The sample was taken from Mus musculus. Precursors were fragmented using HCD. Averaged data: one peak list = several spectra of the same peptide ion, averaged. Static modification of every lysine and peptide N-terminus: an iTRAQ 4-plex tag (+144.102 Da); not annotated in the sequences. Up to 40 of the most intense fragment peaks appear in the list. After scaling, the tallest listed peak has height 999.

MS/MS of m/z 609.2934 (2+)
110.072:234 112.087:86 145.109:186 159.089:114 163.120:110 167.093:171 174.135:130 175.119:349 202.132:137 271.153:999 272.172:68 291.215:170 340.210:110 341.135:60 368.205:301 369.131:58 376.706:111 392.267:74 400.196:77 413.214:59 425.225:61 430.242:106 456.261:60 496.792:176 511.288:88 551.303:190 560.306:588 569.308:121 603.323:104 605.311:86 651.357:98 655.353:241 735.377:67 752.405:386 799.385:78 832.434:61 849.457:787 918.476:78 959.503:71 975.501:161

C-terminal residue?
R, that is, arginine.

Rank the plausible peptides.
#1 GS(+79.97)PPPGAPASR (99%)

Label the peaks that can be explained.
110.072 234 ?
112.087 86 immonium R-NH3
145.109 186 whole tag
159.089 114 ?
163.120 110 ?
167.093 171 ?
174.135 130 a(1)
175.119 349 y(1)
202.132 137 b(1)
271.153 999 b(2)-H3PO4
272.172 68 ?
291.215 170 ?
340.210 110 ?
341.135 60 a(2)
368.205 301 b(3)-H3PO4
369.131 58 b(2)
376.706 111 y(8)^2
392.267 74 ?
400.196 77 ?
413.214 59 y(4)-NH3
425.225 61 ?
430.242 106 y(4)
456.261 60 ?
496.792 176 ?
511.288 88 ?
551.303 190 ?
560.306 588 p-H3PO4^2
569.308 121 ?
603.323 104 ?
605.311 86 ?
651.357 98 ?
655.353 241 y(7)
735.377 67 y(8)-NH3
752.405 386 y(8)
799.385 78 ?
832.434 61 y(9)-NH3
849.457 787 y(9)
918.476 78 y(10)-H3PO4
959.503 71 ?
975.501 161 ?

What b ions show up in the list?
b1 and b2.

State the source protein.
TSC22 domain family protein 4 (Tsc22d4, Q9EQN3), residues 61 to 71.

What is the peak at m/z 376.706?
For m/z 376.706, the assignment is y(8)^2: the last 8 residues (PPGAPASR), charge 2+.

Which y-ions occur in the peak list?
y1, y4, y7, y8 and y9.